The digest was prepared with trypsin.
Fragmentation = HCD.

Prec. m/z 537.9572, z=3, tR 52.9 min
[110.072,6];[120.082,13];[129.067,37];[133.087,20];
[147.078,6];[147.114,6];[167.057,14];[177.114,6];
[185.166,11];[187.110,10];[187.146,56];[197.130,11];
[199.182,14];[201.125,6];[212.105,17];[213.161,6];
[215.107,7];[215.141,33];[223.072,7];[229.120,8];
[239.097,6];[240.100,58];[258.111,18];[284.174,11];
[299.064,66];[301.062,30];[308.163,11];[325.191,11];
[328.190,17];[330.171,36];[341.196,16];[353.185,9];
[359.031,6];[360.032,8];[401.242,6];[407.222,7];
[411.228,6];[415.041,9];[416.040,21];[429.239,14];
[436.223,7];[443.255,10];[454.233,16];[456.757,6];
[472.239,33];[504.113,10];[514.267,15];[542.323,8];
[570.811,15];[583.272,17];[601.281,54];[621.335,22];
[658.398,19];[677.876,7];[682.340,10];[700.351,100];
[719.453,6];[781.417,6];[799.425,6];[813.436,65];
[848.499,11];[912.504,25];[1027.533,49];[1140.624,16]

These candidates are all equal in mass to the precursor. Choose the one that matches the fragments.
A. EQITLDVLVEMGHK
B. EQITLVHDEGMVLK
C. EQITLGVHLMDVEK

(A)
b and y ion matches: 18 for A, 10 for B and 10 for C.

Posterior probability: 99%
Fragment ions: 147.114 -> y1 | 284.174 -> y2 | 341.196 -> y3 | 601.281 -> y5 | 813.436 -> y7 | 407.222 -> y7(2+) | 456.757 -> y8(2+) | 1027.533 -> y9 | 514.267 -> y9(2+) | 570.811 -> y10(2+) | 621.335 -> y11(2+) | 677.876 -> y12(2+) | 258.111 -> b2 | 472.239 -> b4 | 700.351 -> b6 | 799.425 -> b7 | 912.504 -> b8 | 1140.624 -> b10 | 583.272 -> y5-18 | 240.100 -> b2-18 | 353.185 -> b3-18 | 454.233 -> b4-18 | 682.340 -> b6-18 | 781.417 -> b7-18 | 185.166 -> internal VL-28 | 187.146 -> internal IT-28 | 197.130 -> internal IT-18 | 201.125 -> internal LD-28 | 213.161 -> internal VL | 215.141 -> internal IT | 229.120 -> internal LD | 328.190 -> internal LDV | 429.239 -> internal TLDV | 443.255 -> internal ITLD | 110.072 -> imm. H